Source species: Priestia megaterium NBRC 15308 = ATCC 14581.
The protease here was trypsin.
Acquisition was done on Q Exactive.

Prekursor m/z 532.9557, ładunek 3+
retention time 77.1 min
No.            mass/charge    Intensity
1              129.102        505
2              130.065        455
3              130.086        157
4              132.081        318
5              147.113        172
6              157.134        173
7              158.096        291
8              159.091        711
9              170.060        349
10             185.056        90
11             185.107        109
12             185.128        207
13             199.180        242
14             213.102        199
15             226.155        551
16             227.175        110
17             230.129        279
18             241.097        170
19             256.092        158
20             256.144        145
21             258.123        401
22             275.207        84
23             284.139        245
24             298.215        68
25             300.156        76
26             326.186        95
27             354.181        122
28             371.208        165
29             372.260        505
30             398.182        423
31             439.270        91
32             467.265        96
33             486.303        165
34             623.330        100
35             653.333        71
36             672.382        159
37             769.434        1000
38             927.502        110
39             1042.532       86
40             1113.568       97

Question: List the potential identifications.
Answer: {"WALLADSAPWNPKK": "99%"}

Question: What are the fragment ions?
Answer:
* 129.102 = y1-H2O
* 130.086 = y1-NH3
* 147.113 = y1
* 157.134 = AL-CO internal
* 159.091 = imm. W
* 185.128 = AL internal
* 199.180 = LL-CO internal
* 226.155 = PK internal
* 227.175 = LL internal
* 230.129 = a2
* 256.144 = PW-CO internal
* 258.123 = b2
* 275.207 = y2
* 284.139 = PW internal
* 298.215 = ALL internal
* 300.156 = LAD internal
* 371.208 = b3
* 372.260 = y3
* 398.182 = PWN internal
* 486.303 = y4
* 623.330 = PWNPK internal
* 672.382 = y5
* 769.434 = y6
* 927.502 = y8
* 1042.532 = y9
* 1113.568 = y10

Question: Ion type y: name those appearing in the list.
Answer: y1, y2, y3, y4, y5, y6, y8, y9 and y10.

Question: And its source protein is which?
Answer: Isoleucine--tRNA ligase (ileS, A0A0B6AVD3), residues 615 to 628.